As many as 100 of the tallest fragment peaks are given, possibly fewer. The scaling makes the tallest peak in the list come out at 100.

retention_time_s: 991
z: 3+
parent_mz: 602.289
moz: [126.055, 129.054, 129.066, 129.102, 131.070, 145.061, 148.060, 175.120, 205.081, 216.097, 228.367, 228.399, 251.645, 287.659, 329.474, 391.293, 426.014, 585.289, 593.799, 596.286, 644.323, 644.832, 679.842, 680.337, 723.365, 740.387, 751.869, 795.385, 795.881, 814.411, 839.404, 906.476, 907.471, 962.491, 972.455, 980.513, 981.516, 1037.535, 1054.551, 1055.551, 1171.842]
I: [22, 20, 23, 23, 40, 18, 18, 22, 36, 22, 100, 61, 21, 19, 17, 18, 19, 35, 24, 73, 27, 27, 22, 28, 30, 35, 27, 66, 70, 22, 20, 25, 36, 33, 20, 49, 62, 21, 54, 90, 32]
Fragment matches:
ion	m/z
precursor-H2O^3+	596.286
y16^2+ iso1	795.881
y16^2+	795.385
y11-NH3^2+	585.289
y14^2+	723.365
y15^2+	751.869
y12^2+	644.323
y11^2+	593.799
b2	216.097
y13^2+	679.842
y1	175.120
y4^2+	251.645
Call: QSSGSATNVASTPDNRGR, 0.90
Elemental formula: C69H117N27O30
Theoretical neutral mass: 1803.8460 Da
Share of listed intensity explained: 31%
From protein: CLIP-associating protein 1 (CLASP1, Q7Z460)
Location: 645-662
Species: Homo sapiens

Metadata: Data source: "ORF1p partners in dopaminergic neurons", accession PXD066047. The study's record names Homo sapiens and Mus musculus. Conditions of this sample: material: differentiated dopaminergic neurons. Digestion of the proteins employed trypsin. Peptides were fragmented with HCD and the spectra were recorded on Orbitrap Exploris 480.